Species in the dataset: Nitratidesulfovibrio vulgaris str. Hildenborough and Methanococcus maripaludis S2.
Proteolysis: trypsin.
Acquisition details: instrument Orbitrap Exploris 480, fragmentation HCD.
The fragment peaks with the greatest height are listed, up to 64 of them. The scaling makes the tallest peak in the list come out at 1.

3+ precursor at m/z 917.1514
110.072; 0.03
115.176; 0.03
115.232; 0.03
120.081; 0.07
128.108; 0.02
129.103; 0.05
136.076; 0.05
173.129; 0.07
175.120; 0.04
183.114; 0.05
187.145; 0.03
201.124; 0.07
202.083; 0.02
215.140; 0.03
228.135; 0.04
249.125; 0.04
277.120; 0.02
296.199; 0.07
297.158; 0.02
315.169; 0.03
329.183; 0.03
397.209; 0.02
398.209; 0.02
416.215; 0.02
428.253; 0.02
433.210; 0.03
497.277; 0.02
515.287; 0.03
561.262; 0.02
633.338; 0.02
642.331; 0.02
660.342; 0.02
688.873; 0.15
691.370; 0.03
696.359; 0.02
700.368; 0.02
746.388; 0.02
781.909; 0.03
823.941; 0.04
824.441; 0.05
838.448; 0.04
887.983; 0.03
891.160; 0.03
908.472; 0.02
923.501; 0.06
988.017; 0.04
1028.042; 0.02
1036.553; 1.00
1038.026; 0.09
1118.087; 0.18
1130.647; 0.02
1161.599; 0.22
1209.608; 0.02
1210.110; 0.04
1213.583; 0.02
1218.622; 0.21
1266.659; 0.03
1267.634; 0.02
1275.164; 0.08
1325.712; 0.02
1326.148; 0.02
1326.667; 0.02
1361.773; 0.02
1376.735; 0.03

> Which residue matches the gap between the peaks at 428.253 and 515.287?
The gap is 87.034, which matches serine (S), residue mass 87.032.

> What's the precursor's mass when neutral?
Taking the proton mass 1.00728 off the m/z and then multiplying by 3 gives 2748.432 Da.

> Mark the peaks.
136.08  imm(Y)
173.13  a2
175.12  y1
183.11  b2-H2O
187.15  TL-CO internal
201.12  b2
202.08  NS internal
215.14  TL internal
228.14  LN internal
296.20  b3-H2O
297.16  LNS-H2O internal
315.17  LNS internal
329.18  TLN internal
397.21  PEAV internal
416.22  TLNS internal
428.25  b4
497.28  b5-H2O
515.29  b5
660.34  b6-H2O
688.87  y11^2
746.39  y12^2
781.91  y13^2
838.45  y14^2
887.98  y15^2
923.50  y16^2
988.02  y17^2
1028.04  y18-NH3^2
1036.55  y18^2
1118.09  y19^2
1161.60  y20^2
1209.61  y21-H2O^2
1210.11  y21-NH3^2
1218.62  y21^2
1266.66  y22-NH3^2
1275.16  y22^2
1376.74  y11

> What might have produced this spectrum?
VTLNSYPEAVIADYRYGYISSVLR
Confidence: very high, 99%
Other candidates: none in contention

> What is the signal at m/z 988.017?
m/z 988.017: y17^2, the last 17 residues (EAVIADYRYGYISSVLR), charge 2+.